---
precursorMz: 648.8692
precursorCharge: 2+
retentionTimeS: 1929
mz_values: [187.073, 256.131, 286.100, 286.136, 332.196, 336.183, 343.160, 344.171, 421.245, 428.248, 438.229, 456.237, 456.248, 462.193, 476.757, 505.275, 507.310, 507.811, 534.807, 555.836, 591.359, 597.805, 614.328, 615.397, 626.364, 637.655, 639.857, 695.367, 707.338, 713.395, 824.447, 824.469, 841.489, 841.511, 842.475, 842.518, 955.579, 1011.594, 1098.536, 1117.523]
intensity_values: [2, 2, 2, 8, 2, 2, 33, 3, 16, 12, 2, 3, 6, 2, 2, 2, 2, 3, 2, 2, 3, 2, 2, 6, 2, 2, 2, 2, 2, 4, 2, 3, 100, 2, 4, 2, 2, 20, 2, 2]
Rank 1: DAVGIPEAQLRK (very strong)
Modified residues: none | Theoretical neutral mass: 1295.7197 Da | Precursor error: +3.2 ppm | Share of listed intensity explained: 78% | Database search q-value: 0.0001 | Species: Candidatus Lokiarchaeum
What each peak is: 841.489: y7, 343.160: b4, 1011.594: y9, 421.245: y7²⁺, 428.248: a5, 286.136: b3, 456.248: b5, 615.397: y5, 824.469: y7-NH3, 591.359: y11²⁺, 639.857: parent-H2O²⁺, 555.836: y10²⁺, 187.073: b2, 438.229: b5-H2O

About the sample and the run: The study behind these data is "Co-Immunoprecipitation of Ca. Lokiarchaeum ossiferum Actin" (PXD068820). The sample was sourced from Candidatus Lokiarchaeum ossiferum. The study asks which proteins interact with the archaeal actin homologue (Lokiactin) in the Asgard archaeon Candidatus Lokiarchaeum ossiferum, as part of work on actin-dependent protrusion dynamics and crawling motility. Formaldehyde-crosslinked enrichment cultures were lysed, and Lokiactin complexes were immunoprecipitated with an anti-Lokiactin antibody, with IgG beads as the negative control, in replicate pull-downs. Experimental condition: material: formaldehyde-crosslinked cell lysate; treatment: anti-Lokiactin antibody pull-down; extract: immunoprecipitation, on-bead digest. Proteins were subjected to digestion with trypsin. Source instrument: timsTOF HT.